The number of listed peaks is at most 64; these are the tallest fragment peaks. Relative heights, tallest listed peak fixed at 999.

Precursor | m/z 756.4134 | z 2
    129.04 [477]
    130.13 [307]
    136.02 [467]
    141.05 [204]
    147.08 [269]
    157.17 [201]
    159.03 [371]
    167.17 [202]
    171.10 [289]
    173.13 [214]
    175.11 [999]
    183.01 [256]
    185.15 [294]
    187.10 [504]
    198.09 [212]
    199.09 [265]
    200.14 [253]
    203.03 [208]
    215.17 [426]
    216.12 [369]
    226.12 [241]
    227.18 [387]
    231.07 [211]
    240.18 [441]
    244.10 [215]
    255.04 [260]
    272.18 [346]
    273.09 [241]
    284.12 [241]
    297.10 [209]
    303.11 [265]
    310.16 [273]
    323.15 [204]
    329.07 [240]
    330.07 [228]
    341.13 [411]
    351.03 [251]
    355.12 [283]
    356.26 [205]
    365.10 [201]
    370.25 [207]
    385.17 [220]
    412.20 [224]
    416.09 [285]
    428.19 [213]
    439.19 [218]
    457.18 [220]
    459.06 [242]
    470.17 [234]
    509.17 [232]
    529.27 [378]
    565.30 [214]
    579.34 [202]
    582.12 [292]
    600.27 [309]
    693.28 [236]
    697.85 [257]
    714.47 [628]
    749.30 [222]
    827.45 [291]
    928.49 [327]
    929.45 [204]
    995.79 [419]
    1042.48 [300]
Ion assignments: 175.11 -> y1 | 714.47 -> y6 | 240.18 -> b2 | 341.13 -> b3 | 529.27 -> y4 | 928.49 -> y8 | 600.27 -> y5 | 1042.48 -> y9 | 827.45 -> y7 | 416.09 -> y3 | 303.11 -> y2 | 470.17 -> b4 | 323.15 -> b3-18 | 929.45 -> y8 13C
Best match: (-17.03)-QKTENTLNALLQR
Match probability: 99%
Modifications: ammonia loss on the N-terminus; Chemical formula: C64H110N20O22; Calculated monoisotopic mass: 1510.8104 Da; Protein's organism: Rattus norvegicus; Precursor neutral mass: 1510.812 Da

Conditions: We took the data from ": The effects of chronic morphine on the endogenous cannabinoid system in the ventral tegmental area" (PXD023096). The origin of the sample is Rattus norvegicus. Experimental condition: strain: Sprague Dawley; material: ventral tegmental area tissue; extract: RIPA lysate, SDS-PAGE in-gel trypsin digest. Data acquired on Orbitrap Fusion Lumos. MS2 resolution: low (0.5 m/z tolerance).